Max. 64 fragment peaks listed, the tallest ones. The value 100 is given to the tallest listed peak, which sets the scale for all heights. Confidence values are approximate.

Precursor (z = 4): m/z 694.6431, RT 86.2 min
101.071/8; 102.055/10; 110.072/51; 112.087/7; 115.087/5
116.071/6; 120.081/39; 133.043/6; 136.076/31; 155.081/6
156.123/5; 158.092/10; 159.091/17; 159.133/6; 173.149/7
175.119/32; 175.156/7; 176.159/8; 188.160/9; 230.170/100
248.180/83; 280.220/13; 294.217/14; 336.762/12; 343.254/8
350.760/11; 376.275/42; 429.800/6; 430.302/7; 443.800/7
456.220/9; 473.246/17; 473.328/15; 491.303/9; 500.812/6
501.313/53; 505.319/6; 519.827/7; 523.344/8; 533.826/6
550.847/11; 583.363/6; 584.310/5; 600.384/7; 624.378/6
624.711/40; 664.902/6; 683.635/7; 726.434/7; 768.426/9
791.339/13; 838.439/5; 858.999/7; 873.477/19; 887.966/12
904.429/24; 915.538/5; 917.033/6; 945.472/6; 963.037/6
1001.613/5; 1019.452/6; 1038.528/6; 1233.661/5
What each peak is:
102.055: imm E
112.087: imm R-NH3
133.043: imm C(cam)
158.092: y1-NH3
159.091: imm W
175.119: y1
230.170: whole tag
294.217: b1²⁺
350.760: b2²⁺
443.800: b3²⁺
456.220: y5-NH3
473.246: y5
501.313: b4²⁺
550.847: b5²⁺
600.384: b6²⁺
624.711: b10³⁺
664.902: b7²⁺
791.339: y8
838.439: y14²⁺
887.966: y15²⁺
904.429: y9
945.472: y16²⁺
1001.613: b4
1019.452: y10
1038.528: y17²⁺
Potential peptides:
- [+229.1629]-K[+229.1629]IWDVVEK[+229.1629]ADIGC[+57.0215]TPGSGR: almost certain
Modified residues: a TMT 6/10/11-plex tag on the N-terminus, a TMT 6/10/11-plex tag on K1, a TMT 6/10/11-plex tag on K8 and carbamidomethylation on C13; Elemental formula: C114[13C]12H206N29[15N]3O35S; Calculated monoisotopic mass: 2774.5358 Da; Share of listed intensity explained: 46%; Bond coverage: 12 of 18; Measured neutral mass: 2774.543 Da; Order not fixed by the main ion series: K8-A9, G12-T14, P15-G18

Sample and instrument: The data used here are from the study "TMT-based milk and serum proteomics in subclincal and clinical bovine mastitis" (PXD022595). Source species: Bos taurus. The sample: material: serum. The digestion used trypsin. Tandem mass spectra were obtained on Q Exactive.